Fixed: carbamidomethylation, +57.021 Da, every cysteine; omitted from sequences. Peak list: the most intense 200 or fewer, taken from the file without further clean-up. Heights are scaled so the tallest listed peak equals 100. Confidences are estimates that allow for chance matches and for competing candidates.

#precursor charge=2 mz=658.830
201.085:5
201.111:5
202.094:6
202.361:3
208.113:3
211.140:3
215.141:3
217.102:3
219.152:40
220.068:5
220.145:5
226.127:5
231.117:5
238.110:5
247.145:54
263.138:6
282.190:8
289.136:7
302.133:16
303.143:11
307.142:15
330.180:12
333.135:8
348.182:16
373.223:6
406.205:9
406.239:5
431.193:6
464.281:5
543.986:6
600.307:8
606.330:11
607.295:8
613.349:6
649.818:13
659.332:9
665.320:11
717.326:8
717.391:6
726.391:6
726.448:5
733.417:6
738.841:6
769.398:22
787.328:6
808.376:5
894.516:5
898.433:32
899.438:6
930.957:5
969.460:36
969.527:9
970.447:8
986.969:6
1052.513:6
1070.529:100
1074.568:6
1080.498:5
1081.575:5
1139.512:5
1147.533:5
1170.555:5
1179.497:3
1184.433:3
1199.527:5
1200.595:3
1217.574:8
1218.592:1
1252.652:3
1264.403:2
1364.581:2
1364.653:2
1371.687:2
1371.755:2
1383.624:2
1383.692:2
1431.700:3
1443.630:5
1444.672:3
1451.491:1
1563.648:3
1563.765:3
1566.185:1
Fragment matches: internal AE 201.09; a2 219.15; b2 247.15; y2-H2O 289.14; internal TAE 302.13; y2 307.14; b3-H2O 330.18; b3 348.18; y3 406.21; y10-H2O^2+ 600.31; y5 606.33; precursor-H2O^2+ 649.82; y6 769.40; y7 898.43; y7 iso1 899.44; y8 969.46; y8 iso1 970.45; y9-H2O 1052.51; y9 1070.53; b10 1170.56; y10-NH3 1200.60; y10 1217.57; y10 iso1 1218.59
Candidate: VFTAEYSLVCK
Estimated confidence: 0.99
Mods: only the fixed ones | Bond coverage: 9 of 10 | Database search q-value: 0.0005 | From protein: 3-hydroxyisobutyryl-CoA hydrolase (COLO4_34881, A0A1R3GJ75) | Location: 184-194 | Protein's organism: Corchorus olitorius | Precursor neutral mass: 1315.645 Da

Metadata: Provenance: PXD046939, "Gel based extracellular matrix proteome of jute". Sample organism: Corchorus olitorius. Sample conditions: strain: O-4; material: seedling. Protein cleavage by trypsin. The measurements were made on TripleTOF 6600.